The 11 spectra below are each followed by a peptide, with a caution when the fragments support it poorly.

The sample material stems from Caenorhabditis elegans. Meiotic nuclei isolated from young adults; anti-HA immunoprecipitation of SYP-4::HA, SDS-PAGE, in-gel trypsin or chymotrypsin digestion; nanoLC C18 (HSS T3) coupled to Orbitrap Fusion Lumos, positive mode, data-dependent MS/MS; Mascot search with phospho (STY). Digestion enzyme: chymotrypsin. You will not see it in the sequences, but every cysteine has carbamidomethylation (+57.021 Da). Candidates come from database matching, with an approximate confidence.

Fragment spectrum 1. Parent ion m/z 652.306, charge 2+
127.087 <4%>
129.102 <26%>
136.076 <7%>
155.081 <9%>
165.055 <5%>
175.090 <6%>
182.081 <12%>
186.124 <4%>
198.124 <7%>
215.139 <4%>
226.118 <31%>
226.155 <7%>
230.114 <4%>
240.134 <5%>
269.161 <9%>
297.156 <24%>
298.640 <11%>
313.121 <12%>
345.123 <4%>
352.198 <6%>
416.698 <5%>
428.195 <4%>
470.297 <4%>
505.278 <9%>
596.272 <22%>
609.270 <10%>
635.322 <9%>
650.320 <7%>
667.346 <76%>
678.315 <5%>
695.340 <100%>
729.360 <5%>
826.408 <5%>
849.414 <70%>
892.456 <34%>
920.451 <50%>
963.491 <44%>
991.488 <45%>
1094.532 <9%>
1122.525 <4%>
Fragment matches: b6 (695.340), a6 (667.346), b8 (849.414), b9 (920.451), b10 (991.488), a10 (963.491), a9 (892.456), internal-PGA (226.118), internal-PGAA (297.156), b5 (596.272), y1 (182.081), y2 (313.121), y6 (609.270), a11 (1094.532), internal-PG (155.081), imm Y (136.076), b6-NH3 (678.315), b8-NH3²⁺ (416.698), internal-PGAAM (428.195), b11 (1122.525), internal-PG-CO (127.087)
Assignment: RMHGNVPGAAMY - confident, 99%

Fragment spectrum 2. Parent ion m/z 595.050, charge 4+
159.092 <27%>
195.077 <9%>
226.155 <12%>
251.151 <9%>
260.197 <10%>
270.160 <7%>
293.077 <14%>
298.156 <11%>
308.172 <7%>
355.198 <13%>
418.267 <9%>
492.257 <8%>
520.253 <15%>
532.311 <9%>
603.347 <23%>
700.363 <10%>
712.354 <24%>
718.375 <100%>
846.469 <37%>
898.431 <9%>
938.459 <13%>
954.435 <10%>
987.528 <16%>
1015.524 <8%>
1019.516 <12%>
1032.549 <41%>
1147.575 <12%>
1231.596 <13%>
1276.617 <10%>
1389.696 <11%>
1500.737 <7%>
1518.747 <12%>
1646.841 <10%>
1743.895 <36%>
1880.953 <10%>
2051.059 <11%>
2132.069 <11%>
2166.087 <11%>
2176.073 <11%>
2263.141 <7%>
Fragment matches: y7 (718.375), y9 (1032.549), y8 (846.469), y15 (1743.895), imm W (159.092), internal-PKELED (712.354), y6 (603.347), internal-PDGIH (520.253), internal-PKE (355.198), y13 (1518.747), internal-PK (226.155), y10 (1147.575), y12 (1389.696), y18 (2051.059), y19 (2166.087), y14 (1646.841), y7-H2O (700.363), y11 (1276.617), y16 (1880.953), y2 (260.197), b2-NH3 (195.077), internal-IH (251.151), y5 (532.311), y4 (418.267), internal-HPKE (492.257), y9-NH3 (1015.524), internal-GIH (308.172), y13-H2O (1500.737), y20 (2263.141)
Assignment: NPDGIHPKELEDWKDANGTIK - confident, 99%
From protein: Glutamate dehydrogenase (gdh-1, Q23621)

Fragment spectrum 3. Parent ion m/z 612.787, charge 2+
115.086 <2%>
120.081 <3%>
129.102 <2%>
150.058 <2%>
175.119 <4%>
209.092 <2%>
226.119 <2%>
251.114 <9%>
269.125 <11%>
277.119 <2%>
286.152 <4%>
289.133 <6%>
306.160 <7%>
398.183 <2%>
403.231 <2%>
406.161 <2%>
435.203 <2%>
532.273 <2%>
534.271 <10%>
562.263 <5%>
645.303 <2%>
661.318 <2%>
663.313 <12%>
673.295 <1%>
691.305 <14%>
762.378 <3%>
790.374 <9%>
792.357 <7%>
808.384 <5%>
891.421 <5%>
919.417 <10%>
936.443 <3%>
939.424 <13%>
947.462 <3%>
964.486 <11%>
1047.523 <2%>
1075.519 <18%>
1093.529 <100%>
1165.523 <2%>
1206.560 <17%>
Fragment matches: b8 (1075.519), b5 (691.305), y7 (939.424), y5 (663.313), b2-NH3 (269.125), y4 (534.271), b7 (919.417), b6 (790.374), y6 (792.357), y2 (306.160), y2-NH3 (289.133), b4 (562.263), a7 (891.421), b2 (286.152), a6 (762.378), imm F (120.081), y1 (150.058), y3 (435.203), internal-FE (277.119), internal-FEE (406.161), a8 (1047.523), y5-H2O (645.303), b5-H2O (673.295)
Assignment: ERFEEVERM - confident, 99%
From protein: Vitellogenin-6 (vit-6, P18948)

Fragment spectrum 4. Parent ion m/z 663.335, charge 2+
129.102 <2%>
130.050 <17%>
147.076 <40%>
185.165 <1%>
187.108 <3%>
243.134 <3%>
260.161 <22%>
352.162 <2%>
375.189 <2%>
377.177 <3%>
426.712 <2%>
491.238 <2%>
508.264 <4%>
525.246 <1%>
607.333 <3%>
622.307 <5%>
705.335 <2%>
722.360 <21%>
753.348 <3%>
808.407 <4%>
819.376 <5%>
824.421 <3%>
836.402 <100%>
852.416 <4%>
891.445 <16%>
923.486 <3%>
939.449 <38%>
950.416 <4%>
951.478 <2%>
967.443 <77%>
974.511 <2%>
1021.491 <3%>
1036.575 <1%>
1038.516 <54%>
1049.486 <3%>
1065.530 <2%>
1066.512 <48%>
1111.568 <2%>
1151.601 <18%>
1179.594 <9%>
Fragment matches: b7 (836.402), b8 (967.443), a9 (1038.516), b9 (1066.512), y1 (147.076), a8 (939.449), y2 (260.161), b6 (722.360), a10 (1151.601), y1-NH3 (130.050), b10 (1179.594), b7-NH3 (819.376), a7 (808.407), b4 (508.264), b8-NH3 (950.416), a2 (187.108), b5 (607.333), y2-NH3 (243.134), b9-NH3 (1049.486), b4-NH3 (491.238), b3 (352.162), y8 (974.511), b6-NH3 (705.335), y9 (1111.568), b9-NH3²⁺ (525.246)
Assignment: DVHRVDNMVIQ - confident, 99%
From protein: Nucleolar protein 56 (nol-56, Q21276)

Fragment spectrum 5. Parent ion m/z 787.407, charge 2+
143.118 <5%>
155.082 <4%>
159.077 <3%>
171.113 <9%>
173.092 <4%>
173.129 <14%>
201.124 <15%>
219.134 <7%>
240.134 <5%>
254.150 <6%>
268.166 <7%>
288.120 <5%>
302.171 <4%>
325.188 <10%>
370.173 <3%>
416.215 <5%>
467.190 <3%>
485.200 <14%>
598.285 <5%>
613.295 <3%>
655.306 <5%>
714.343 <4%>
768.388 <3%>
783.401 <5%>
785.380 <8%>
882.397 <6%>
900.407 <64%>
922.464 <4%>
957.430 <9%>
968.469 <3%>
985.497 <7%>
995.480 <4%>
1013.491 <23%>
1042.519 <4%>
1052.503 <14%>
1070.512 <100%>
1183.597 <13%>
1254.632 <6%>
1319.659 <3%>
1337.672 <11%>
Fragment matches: b11 (1070.512), b9 (900.407), b10 (1013.491), y2-H2O (201.124), b11-H2O (1052.503), internal-PSNAD (485.200), b12 (1183.597), b14-H2O (1337.672), internal-IG (171.113), b8 (785.380), y2 (219.134), a10 (985.497), b13 (1254.632), b9-H2O (882.397), internal-PSNADI (598.285), b3 (288.120), internal-IG-CO (143.118), b4 (416.215), internal-AT (173.092), internal-AT-H2O (155.082), a11 (1042.519), b7 (714.343), b10-H2O (995.480), y3-H2O (302.171), internal-PSNA (370.173), b2 (159.077)
Assignment: TGEKPSNADIGLATVT - confident, 99%
From protein: Fructose-bisphosphate aldolase 1 (aldo-1, P54216)

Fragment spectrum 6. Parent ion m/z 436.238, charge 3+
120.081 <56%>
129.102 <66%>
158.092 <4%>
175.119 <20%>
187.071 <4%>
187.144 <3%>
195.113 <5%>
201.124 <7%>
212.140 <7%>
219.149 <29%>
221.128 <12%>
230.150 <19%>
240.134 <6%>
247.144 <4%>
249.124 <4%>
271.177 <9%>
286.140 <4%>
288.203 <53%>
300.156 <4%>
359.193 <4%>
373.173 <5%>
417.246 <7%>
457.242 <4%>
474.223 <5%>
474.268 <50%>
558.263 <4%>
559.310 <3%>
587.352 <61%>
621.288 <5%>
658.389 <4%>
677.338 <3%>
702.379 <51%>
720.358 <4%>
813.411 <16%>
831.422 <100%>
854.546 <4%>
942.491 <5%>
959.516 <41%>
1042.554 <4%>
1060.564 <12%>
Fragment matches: y7 (831.422), y5 (587.352), imm F (120.081), y2 (288.203), y6 (702.379), y4 (474.268), y8 (959.516), a2 (219.149), y1 (175.119), internal-TK (230.150), y7-H2O (813.411), internal-FT-CO (221.128), y9 (1060.564), y2-NH3 (271.177), internal-TK-H2O (212.140), y3 (417.246), internal-TKED (474.223), internal-KED (373.173), y8-NH3 (942.491), internal-FT (249.124), y9-H2O (1042.554), internal-GE (187.071), internal-DLG (286.140), internal-TKE (359.193), internal-LGE (300.156), b2 (247.144), y1-NH3 (158.092), y4-NH3 (457.242), b6 (720.358)
Assignment: VFTKEDLGEIR - confident, 99%
From protein: Large ribosomal subunit protein uL10 (rplp-0, Q93572)

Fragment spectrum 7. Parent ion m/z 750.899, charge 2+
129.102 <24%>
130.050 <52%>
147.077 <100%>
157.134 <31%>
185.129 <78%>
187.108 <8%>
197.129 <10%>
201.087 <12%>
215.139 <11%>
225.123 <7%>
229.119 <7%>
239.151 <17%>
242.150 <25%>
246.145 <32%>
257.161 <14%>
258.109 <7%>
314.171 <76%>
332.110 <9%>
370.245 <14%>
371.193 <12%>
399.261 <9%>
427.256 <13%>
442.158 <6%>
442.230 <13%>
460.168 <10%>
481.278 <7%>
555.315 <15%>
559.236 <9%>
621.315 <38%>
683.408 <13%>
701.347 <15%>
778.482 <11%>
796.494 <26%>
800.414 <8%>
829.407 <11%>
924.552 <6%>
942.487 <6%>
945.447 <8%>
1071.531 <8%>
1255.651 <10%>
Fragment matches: y1 (147.077), b2 (185.129), b3 (314.171), y1-NH3 (130.050), y2 (246.145), a2 (157.134), b7 (796.494), internal-IQ (242.150), b5 (555.315), internal-QK (257.161), internal-IQK (370.245), internal-AEIQ (442.230), b4 (427.256), b6 (683.408), internal-AE (201.087), internal-EIQ (371.193), b7-H2O (778.482), internal-QESD (460.168), b11 (1255.651), a4 (399.261), y5-H2O (559.236), internal-ESD (332.110), internal-QE (258.109), y2-NH3 (229.119), b8 (924.552)
Assignment: IAEIQKIQESDVQ - confident, 99%
From protein: Peptidase M16 N-terminal domain-containing protein (ucr-2.3, Q9TZ33)

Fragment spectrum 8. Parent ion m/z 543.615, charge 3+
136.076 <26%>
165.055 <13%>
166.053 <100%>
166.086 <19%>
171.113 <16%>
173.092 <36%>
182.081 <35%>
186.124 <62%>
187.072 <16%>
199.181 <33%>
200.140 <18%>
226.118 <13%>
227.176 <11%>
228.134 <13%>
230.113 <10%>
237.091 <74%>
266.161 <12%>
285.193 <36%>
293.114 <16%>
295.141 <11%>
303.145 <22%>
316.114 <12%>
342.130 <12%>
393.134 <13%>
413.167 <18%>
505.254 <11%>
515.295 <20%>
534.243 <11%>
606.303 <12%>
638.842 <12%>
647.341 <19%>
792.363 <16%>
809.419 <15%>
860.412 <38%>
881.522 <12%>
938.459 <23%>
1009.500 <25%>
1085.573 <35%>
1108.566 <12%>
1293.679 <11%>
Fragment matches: y1 (166.053), y2 (237.091), b2 (186.124), b3 (285.193), y2-CH4SO (173.092), b13²⁺ (647.341), internal-PDEA (413.167), internal-PDE (342.130), b9 (881.522), internal-DEA (316.114), b13 (1293.679)
Assignment: GKVPSKAVNPDEAVAM[Oxidation] - fairly confident, 90%
From protein: Heat shock protein hsp-6 (hsp-6, P11141)

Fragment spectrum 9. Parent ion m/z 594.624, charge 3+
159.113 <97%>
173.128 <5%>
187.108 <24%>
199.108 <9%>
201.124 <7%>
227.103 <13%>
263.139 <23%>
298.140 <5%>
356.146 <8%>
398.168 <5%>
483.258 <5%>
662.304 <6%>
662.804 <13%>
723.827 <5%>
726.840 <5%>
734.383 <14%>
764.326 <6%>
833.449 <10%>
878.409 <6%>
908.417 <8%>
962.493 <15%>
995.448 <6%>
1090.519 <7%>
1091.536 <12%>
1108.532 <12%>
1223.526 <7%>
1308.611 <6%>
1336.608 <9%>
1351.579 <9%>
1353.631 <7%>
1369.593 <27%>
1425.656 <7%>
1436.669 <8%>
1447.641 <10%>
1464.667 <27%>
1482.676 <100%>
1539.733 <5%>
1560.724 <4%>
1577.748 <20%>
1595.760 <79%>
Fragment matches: nothing assigned
Assignment: unidentified

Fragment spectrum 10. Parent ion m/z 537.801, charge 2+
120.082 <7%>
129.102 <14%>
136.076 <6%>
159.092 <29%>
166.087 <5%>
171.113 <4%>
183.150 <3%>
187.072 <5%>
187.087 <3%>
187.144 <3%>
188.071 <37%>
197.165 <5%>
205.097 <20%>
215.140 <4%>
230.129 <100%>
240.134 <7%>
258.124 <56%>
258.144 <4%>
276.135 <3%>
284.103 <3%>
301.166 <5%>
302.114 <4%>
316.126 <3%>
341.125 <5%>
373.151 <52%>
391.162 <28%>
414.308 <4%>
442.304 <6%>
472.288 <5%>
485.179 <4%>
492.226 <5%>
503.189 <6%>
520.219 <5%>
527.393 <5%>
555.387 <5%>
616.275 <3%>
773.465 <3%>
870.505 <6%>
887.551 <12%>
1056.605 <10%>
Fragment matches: imm W (159.092), y1 (205.097), b4 (442.304), y5-NH3 (503.189), b9 (870.505), a5 (527.393), b5 (555.387), y5 (520.219), y2-NH3 (302.114), a4 (414.308), y1-H2O (187.087), y6-NH3 (616.275)
Assignment: KVTIIGSGNW - fairly confident, 90%
From protein: Probable glycerol-3-phosphate dehydrogenase 2 (gpdh-2, P34517)

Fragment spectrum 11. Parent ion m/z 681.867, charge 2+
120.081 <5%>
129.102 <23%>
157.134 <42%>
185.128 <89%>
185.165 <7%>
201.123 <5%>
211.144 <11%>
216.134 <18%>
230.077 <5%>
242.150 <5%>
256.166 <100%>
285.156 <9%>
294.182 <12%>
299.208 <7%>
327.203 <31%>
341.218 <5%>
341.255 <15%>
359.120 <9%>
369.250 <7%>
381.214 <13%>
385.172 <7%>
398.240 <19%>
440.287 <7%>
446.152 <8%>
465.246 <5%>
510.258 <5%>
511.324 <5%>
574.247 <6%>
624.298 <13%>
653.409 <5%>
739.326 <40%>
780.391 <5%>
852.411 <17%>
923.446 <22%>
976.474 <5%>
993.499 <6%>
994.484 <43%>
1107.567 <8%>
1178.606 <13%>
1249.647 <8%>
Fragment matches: b3 (256.166), b2 (185.128), y9 (994.484), a2 (157.134), y6 (739.326), internal-AAIA (327.203), y8 (923.446), internal-SK (216.134), y7 (852.411), a4 (341.255), y11 (1178.606), y3 (381.214), y5 (624.298), y2 (294.182), internal-N[Deamidated]NE (359.120), internal-N[Deamidated]NES (446.152), y12 (1249.647), y10 (1107.567), b5 (440.287), b4 (369.250), b6 (511.324), internal-N[Deamidated]N (230.077), y4 (510.258), y9-H2O (976.474), imm F (120.081)
Assignment: IAAIAALN[Deamidated]NESKF - fairly confident, 95%
From protein: Probable citrate synthase, mitochondrial (cts-1, P34575)